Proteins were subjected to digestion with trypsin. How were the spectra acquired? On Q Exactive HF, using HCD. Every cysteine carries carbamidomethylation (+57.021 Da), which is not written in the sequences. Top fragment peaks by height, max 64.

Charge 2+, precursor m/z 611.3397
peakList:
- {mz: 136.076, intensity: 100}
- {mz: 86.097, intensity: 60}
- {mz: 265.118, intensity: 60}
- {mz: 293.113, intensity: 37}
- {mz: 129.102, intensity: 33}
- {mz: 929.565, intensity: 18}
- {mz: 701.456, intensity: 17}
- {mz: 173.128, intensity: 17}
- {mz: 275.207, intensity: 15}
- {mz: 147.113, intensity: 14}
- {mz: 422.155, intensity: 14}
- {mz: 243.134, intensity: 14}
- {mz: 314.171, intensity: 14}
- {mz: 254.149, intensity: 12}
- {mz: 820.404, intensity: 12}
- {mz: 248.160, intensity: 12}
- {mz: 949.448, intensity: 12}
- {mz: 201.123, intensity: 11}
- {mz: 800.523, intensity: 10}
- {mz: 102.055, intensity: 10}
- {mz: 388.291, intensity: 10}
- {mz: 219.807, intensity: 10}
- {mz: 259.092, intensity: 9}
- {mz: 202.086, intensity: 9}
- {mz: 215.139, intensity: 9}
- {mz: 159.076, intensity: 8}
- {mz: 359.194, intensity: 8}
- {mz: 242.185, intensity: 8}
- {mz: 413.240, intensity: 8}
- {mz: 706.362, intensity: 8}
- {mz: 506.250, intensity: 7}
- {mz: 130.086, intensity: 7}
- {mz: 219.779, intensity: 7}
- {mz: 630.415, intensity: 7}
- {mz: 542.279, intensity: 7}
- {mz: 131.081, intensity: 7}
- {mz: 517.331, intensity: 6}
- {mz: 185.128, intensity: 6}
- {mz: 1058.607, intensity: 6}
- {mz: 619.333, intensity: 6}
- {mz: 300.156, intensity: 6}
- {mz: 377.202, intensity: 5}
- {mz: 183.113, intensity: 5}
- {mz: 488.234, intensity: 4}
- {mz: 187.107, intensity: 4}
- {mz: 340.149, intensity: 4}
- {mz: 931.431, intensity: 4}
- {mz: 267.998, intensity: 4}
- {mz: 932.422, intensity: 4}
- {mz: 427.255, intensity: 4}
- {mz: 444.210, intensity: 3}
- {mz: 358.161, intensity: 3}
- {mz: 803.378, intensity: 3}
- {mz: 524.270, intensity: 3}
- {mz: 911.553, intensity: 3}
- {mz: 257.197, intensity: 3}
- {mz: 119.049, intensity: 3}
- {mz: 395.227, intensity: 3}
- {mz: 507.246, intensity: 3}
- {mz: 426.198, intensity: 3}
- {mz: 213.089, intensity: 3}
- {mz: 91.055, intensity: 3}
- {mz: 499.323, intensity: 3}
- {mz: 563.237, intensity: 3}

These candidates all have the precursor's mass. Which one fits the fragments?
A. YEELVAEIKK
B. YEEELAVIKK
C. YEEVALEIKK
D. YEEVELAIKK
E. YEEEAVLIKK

The peptide is YEEVALEIKK (C). Looking at matched b and y ions, we get 9 for A, 8 for B, 11 for C, 9 for D and 8 for E.

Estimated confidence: 0.99
Fragment matches: y1 = 147.113, y2 = 275.207, y3 = 388.291, y4 = 517.331, y5 = 630.415, y6 = 701.456, y7 = 800.523, y8 = 929.565, y9 = 1058.607, b2 = 293.113, b3 = 422.155, y1-H2O = 129.102, y1-NH3 = 130.086, y2-H2O = 257.197, y4-H2O = 499.323, y8-H2O = 911.553, a2 = 265.118, int AL = 185.128, int LE-CO = 215.139, int IK = 242.185, int LE = 243.134, int EE = 259.092, int EVA = 300.156, int ALE = 314.171, int EEV-H2O = 340.149, int EEV = 358.161, int EVAL = 413.240, int ALEI = 427.255, immonium L/I = 86.097, immonium E = 102.055, immonium Y = 136.076